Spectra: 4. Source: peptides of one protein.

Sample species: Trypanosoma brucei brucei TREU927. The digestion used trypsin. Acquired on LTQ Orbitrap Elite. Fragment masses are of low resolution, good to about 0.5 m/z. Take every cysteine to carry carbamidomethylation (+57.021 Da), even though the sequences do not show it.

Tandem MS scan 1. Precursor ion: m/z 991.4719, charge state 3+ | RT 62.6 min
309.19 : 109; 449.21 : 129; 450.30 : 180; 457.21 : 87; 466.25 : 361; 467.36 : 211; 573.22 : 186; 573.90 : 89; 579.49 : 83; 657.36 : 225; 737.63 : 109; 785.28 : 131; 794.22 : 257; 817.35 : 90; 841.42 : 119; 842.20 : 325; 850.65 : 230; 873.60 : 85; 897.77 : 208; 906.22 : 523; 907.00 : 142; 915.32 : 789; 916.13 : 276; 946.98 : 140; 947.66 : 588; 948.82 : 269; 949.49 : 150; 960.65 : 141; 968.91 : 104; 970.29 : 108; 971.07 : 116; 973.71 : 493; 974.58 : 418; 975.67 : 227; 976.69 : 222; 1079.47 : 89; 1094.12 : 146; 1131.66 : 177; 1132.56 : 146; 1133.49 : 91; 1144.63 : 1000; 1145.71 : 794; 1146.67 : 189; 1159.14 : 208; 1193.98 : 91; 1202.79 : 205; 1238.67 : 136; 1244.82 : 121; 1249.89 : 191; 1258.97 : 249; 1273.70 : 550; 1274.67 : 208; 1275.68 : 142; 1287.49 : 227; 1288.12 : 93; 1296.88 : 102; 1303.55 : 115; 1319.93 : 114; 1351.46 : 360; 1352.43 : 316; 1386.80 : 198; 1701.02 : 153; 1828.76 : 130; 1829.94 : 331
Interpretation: HQDEGSYTNVLGGDLLEPNFESIGQPR
Confidence in the match: 99%
Explained peaks: y(4) (457.21); y(6) (657.36); b(14)++ (737.63); b(15)++ (794.22); b(7) (817.35); b(16)-H2O++ (841.42); b(16)++ (850.65); b(17)-H2O++ (906.22); b(17)++ (915.32); y(18)++ (971.07); b(20)++ (1094.12); b(10) (1131.66); b(10) M+1 (1132.56); y(10) (1144.63); y(10) M+1 (1145.71); b(23)-H2O++ (1249.89); b(23)++ (1258.97); y(11) (1273.70); y(11) M+1 (1274.67); y(24)++ (1296.88); b(25)++ (1351.46); y(12) (1386.80); b(17) (1828.76)

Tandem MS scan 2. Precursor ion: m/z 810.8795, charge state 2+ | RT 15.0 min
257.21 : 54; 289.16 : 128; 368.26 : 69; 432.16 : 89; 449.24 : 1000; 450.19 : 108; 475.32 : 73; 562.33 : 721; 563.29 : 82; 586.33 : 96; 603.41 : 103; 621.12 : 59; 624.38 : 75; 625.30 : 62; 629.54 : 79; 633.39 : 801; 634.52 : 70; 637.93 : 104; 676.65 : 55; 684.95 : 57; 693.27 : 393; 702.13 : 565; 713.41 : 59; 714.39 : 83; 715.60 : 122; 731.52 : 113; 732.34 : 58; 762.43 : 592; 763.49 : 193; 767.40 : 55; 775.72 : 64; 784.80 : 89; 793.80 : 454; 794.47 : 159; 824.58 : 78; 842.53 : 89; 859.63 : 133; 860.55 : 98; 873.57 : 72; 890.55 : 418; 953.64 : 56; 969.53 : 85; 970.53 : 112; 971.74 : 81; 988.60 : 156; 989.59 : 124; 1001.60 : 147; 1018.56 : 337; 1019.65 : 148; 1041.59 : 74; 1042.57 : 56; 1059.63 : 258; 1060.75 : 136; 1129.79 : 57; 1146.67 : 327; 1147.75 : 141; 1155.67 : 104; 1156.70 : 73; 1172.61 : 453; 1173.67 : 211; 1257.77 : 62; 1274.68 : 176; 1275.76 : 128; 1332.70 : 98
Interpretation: AFQQQQQEALCNR
Confidence in the match: 99%
Explained peaks: y(2) (289.16); y(3)-NH3 (432.16); y(3) (449.24); y(3) M+1 (450.19); b(4) (475.32); y(4) (562.33); y(4) M+1 (563.29); b(5)-NH3 (586.33); b(5) (603.41); y(5) (633.39); y(5) M+1 (634.52); y(10)++ (637.93); y(11)++ (702.13); b(6)-H2O (713.41); b(6)-NH3 (714.39); b(6) (731.52); b(6) M+1 (732.34); y(6) (762.43); y(6) M+1 (763.49); y(12)++ (775.72); b(7)-NH3 (842.53); b(7) (859.63); y(7)-NH3 (873.57); y(7) (890.55); b(8)-H2O (970.53); b(8) (988.60); b(8) M+1 (989.59); y(8)-NH3 (1001.60); y(8) (1018.56); y(8) M+1 (1019.65); b(9)-H2O (1041.59); b(9) (1059.63); b(9) M+1 (1060.75); y(9) (1146.67); y(9) M+1 (1147.75); b(10)-NH3 (1155.67); b(10)-NH3 M+1 (1156.70); b(10) (1172.61); b(10) M+1 (1173.67); y(10)-NH3 (1257.77); y(10) (1274.68); y(10) M+1 (1275.76); b(11) (1332.70)

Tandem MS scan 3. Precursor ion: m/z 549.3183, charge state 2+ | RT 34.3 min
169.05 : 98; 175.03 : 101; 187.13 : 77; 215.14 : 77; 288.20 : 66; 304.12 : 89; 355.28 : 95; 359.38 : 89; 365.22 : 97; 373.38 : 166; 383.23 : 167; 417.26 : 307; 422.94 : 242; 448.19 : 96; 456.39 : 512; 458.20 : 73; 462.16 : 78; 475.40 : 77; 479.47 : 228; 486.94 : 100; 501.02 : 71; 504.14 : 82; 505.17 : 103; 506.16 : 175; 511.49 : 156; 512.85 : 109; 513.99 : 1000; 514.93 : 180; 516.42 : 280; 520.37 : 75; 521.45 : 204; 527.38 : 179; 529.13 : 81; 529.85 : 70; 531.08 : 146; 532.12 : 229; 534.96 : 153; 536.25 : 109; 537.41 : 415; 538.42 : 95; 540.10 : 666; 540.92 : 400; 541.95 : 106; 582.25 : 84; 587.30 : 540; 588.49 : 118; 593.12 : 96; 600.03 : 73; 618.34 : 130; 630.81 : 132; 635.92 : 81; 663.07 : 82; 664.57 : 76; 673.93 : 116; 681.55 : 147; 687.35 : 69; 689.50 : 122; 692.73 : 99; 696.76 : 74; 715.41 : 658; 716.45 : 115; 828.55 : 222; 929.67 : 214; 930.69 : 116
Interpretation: APTLQAVLER
Confidence in the match: 99%
Explained peaks: b(2) (169.05); y(1) (175.03); y(2) (304.12); a(4) (355.28); b(4)-H2O (365.22); b(4) (383.23); y(3) (417.26); b(5) (511.49); y(9)++ (513.99); y(4) (516.42); precursor-H2O++ (540.10); b(6) (582.25); y(5) (587.30); y(5) M+1 (588.49); b(7)-NH3 (664.57); b(7) (681.55); y(6) (715.41); y(6) M+1 (716.45); y(7) (828.55); y(8) (929.67); y(8) M+1 (930.69)

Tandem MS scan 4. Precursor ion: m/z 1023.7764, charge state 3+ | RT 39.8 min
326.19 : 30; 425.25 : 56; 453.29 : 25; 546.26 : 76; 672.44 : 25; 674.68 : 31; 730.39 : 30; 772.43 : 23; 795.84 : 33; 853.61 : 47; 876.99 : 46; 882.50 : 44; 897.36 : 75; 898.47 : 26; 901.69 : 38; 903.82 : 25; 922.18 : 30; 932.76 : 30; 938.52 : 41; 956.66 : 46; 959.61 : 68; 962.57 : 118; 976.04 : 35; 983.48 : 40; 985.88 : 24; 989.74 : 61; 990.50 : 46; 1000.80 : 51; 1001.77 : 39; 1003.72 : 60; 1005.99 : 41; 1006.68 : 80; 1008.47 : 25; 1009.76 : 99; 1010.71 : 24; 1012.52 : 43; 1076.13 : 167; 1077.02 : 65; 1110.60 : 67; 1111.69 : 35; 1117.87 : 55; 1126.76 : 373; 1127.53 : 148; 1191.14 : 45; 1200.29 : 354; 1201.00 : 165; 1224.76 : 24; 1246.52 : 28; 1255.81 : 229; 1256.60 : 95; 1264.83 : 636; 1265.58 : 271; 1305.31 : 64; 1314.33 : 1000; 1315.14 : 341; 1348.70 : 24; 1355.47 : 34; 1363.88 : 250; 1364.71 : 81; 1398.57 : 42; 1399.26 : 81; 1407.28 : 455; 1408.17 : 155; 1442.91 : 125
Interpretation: NAASVVEFTDGGESDIETHGMSSSDFHSR
Confidence in the match: 99%
Explained peaks: b(4)-H2O (326.19); b(5)-H2O (425.25); y(14)++ (795.84); y(15)++ (853.61); y(27)+++ (962.57); y(20)++ (1076.13); y(10) (1110.60); y(10) M+1 (1111.69); y(21)++ (1126.76); y(22)++ (1200.29); y(23)-H2O++ (1255.81); y(23)++ (1264.83); y(24)++ (1314.33); y(12) (1348.70); y(25)++ (1363.88); y(26)++ (1407.28); y(27)++ (1442.91)

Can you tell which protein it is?
Uncharacterized protein (Tb10.26.0430, Q389J3).

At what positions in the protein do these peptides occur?
AFQQQQQEALCNR (45-57), NAASVVEFTDGGESDIETHGMSSSDFHSR (99-127), HQDEGSYTNVLGGDLLEPNFESIGQPR (204-230), APTLQAVLER (304-313).

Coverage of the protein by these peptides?
covered=79; length=607 residues; coverage=13%